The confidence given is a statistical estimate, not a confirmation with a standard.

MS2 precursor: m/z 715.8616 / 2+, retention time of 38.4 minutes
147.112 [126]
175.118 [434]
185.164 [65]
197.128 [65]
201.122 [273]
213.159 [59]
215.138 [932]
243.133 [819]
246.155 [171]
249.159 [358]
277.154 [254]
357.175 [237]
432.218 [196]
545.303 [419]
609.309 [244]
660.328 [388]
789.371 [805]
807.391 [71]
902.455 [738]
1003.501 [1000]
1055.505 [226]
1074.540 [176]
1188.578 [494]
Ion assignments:
  175.118 y1 +R
  246.155 y2 +A
  432.218 y4 +GQ(+0.98)
  545.303 y5 +L
  660.328 y6 +D
  789.371 y7 +E
  902.455 y8 +I
  1003.501 y9 +T
  1074.540 y10 +A
  1188.578 y11 +N
  243.133 b2 +LE
  357.175 b3 +N
  215.138 a2
Likeliest peptide: LENATIEDLGQ(+0.98)AR (weak, 50%) or LENATLEDLGQ(+0.98)AR (weak, 50%)

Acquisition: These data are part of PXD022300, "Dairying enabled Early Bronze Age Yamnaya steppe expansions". The sample: organism: Homo sapiens; material: dental calculus (ancient). Digestion protease: trypsin. MS used: Q Exactive HF.